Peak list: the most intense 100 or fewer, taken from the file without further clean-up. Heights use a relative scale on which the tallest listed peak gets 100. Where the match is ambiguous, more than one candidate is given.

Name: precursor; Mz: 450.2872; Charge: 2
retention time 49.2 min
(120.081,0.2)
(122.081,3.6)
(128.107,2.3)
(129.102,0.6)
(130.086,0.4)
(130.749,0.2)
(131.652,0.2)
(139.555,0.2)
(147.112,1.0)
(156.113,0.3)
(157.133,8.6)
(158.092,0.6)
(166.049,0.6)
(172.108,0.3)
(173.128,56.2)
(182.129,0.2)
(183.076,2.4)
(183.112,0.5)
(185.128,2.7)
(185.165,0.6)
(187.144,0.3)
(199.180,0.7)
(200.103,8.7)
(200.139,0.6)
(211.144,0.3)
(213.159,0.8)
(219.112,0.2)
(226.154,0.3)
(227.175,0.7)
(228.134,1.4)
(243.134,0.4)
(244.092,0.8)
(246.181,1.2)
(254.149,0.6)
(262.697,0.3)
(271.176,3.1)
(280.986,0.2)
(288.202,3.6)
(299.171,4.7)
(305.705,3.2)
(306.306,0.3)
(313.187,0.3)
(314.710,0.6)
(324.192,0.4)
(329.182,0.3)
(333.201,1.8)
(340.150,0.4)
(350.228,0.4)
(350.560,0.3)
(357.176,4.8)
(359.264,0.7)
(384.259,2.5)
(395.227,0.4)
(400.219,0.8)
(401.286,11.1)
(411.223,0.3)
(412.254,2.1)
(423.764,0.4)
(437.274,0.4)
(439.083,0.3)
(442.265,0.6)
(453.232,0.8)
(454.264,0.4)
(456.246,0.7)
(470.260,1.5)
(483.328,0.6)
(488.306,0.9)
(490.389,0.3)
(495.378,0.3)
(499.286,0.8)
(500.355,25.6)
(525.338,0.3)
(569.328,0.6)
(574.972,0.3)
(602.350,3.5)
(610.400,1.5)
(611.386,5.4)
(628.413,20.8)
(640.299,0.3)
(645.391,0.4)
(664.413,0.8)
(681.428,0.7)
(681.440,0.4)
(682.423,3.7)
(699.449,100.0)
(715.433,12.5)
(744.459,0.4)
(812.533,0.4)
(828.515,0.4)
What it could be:
1) SIAQVILR, confident
Mods: none; Chemical formula: C40H74N12O11; Calculated mass: 898.5600 Da; Precursor mass error: -0.2 ppm; Backbone bonds with an ion: 6 of 7; Precursor neutral mass: 898.560 Da
Marked peaks: 288.202 (y2) | 401.286 (y3) | 500.355 (y4) | 628.413 (y5) | 314.710 (y5 2+) | 699.449 (y6) | 350.228 (y6 2+) | 812.533 (y7) | 400.219 (b4) | 499.286 (b5) | 158.092 (y1-NH3) | 271.176 (y2-NH3) | 384.259 (y3-NH3) | 483.328 (y4-NH3) | 611.386 (y5-NH3) | 682.423 (y6-NH3) | 183.112 (b2-H2O) | 254.149 (b3-H2O) | 173.128 (a2) | 157.133 (int(IA-CO)) | 172.108 (int(AQ-CO)) | 185.128 (int(IA)) | 185.165 (int(VI-CO)) | 199.180 (int(IL-CO)) | 200.103 (int(AQ)) | 200.139 (int(QV-CO)) | 213.159 (int(VI)) | 227.175 (int(IL)) | 228.134 (int(QV)) | 299.171 (int(AQV)) | 313.187 (int(IAQ)) | 412.254 (int(IAQV))

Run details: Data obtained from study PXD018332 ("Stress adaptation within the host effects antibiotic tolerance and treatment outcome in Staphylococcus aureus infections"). The sample under study is from Staphylococcus aureus. The study asks how host-mediated stress (acidic pH, neutrophils, murine abscesses) and antibiotic treatment promote antibiotic-tolerant persisters in Staphylococcus aureus. Proteomics of insoluble protein fractions was used to link protein aggregation with dormancy and regrowth. Conditions of this sample: extract: insoluble protein fraction, trypsin digest. The peptides result from digestion with trypsin. The instrument in this experiment was Q Exactive.